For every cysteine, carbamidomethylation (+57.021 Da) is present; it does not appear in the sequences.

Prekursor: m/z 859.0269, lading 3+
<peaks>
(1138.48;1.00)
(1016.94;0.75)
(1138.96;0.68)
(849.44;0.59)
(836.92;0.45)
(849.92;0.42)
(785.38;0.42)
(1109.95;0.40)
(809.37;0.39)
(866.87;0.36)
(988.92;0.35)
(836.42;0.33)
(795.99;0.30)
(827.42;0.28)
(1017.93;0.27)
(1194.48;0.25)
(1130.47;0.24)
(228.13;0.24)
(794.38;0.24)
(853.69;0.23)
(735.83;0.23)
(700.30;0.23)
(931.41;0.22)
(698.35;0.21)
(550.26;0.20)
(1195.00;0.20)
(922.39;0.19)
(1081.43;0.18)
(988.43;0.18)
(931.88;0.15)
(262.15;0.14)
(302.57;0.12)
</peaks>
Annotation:
y6 698.35
y12^2 700.30
y13^2 735.83
y14^2 809.37
y15^2 866.87
y16-H2O^2 922.39
y16^2 931.41
y17^2 988.43
y18^2 1016.94
y19^2 1081.43
y20^2 1109.95
y21^2 1138.48
Assignment: GNQGGEGNEDFAGEDREDAFSAFR, 0.90
Modified residues: none; Chemical formula: C106H151N33O43; Monoisotopic mass: 2574.0644 Da; Explained intensity: 42%; Backbone bonds with an ion: 11 of 23; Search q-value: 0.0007; Protein: Hydrolase (BATR1942_13075, A0ABM5M0J8); Neutral mass: 2574.059 Da

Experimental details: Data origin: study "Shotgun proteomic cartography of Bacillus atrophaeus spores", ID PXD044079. The sample originates from Bacillus atrophaeus ATCC 9372. Sample conditions: strain: ATCC 9372; material: spores; extract: SDS-PAGE single band, trypsin digest. Proteolysis was carried out with trypsin. The measurements were made on Q Exactive HF.